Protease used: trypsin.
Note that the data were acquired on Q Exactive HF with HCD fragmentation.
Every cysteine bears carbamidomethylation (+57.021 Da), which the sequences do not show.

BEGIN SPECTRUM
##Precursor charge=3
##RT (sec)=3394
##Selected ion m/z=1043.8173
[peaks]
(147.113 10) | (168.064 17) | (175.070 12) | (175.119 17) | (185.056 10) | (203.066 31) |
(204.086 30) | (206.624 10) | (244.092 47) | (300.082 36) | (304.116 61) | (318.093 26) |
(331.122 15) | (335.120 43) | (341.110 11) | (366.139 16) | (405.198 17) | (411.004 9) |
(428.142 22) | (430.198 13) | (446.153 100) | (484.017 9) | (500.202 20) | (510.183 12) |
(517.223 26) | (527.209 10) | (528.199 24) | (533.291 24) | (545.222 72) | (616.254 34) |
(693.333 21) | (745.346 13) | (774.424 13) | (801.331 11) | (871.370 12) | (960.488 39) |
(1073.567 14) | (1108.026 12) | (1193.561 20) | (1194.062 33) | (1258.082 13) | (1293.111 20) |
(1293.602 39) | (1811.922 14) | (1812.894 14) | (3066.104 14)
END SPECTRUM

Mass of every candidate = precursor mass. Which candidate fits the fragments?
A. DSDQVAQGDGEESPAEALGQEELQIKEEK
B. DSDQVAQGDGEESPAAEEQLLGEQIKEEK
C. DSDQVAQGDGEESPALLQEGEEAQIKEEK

Final answer: B, DSDQVAQGDGEESPAAEEQLLGEQIKEEK. Count of matched b and y ions: 13 for A, 15 for B and 13 for C.

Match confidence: confident, 99%
Peak labels: y1 = 147.113; a2 = 175.070; b2-H2O = 185.056; b2 = 203.066; internal DQ = 244.092; b3-H2O = 300.082; b3 = 318.093; internal SDQ = 331.122; y3 = 405.198; b4-H2O = 428.142; b4 = 446.153; a5 = 517.223; b5-H2O = 527.209; b5-NH3 = 528.199; y4 = 533.291; b5 = 545.222; b6 = 616.254; y6 = 774.424; b8 = 801.331; y8 = 960.488; y9 = 1073.567; y22++ = 1193.561; y22++ iso1 = 1194.062; y24++ = 1293.111; y24++ iso1 = 1293.602; y16 = 1811.922